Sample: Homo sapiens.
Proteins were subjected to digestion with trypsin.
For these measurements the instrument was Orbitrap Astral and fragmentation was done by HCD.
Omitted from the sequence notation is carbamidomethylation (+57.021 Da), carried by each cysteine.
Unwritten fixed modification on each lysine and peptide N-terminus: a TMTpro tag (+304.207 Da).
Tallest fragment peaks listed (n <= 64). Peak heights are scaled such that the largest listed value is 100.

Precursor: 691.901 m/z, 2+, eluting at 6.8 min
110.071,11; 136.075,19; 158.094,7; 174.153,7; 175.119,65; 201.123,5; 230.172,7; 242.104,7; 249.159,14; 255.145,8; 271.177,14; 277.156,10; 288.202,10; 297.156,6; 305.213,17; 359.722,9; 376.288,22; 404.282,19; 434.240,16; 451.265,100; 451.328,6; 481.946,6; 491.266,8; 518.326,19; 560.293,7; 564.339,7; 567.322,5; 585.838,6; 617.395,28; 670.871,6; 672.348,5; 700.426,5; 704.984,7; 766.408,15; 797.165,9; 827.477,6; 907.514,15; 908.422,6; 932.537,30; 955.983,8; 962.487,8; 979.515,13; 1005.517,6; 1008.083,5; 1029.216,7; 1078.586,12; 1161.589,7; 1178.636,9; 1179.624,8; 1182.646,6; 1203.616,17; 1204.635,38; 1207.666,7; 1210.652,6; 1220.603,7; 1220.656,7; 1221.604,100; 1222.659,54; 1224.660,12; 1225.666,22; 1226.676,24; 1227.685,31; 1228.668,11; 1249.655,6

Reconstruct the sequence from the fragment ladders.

Precursor record: m/z 691.901 | charge 2+ | neutral mass 1381.787 Da.

y ions in order from the C-terminus, measured from water plus a proton (19.018):
y1 175.119: +156.101 = R
y2 288.202: +113.083 = L/I
y3 451.265: +163.063 = Y
y? 766.408: +315.143 = a stretch that the mass alone does not identify
y? 979.515: +213.107 = tentatively G + R, or N + V, order unknown
From the last y ion to the intact peptide (MH+): 403.28 = V with the terminal +304.21

b series, N-terminal end first, starting from the mass of a proton (1.007):
b1 404.282: +403.275 = V with the terminal +304.21
b2 518.326: +114.044 = N
b3 617.395: +99.069 = V
b? 932.537: +315.142 = a stretch that the mass alone does not identify
Delta mass, final b ion to full peptide (MH+ minus water): 432.25 = a stretch that the mass alone does not identify

Putting the steps together: VNV<315.142>YLR. This is not a full sequence. I and L are not distinguished.

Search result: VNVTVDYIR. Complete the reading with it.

TVD weighs 315.143, for the gap of 315.142.
Its calculated mass is 1381.789 Da, and the precursor gives 1381.787.

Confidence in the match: near certain, 99%
Fragment assignments: {"136.075": "immonium Y", "158.094": "y1-NH3", "175.119": "y1", "201.123": "internal VT", "249.159": "internal YI-CO", "271.177": "y2-NH3", "277.156": "internal YI", "288.202": "y2", "305.213": "cleaved tag", "376.288": "a1", "404.282": "b1", "434.240": "y3-NH3", "451.265": "y3", "518.326": "b2", "617.395": "b3", "700.426": "b4-H2O", "766.408": "y6", "932.537": "b6", "962.487": "y8-NH3", "979.515": "y8"}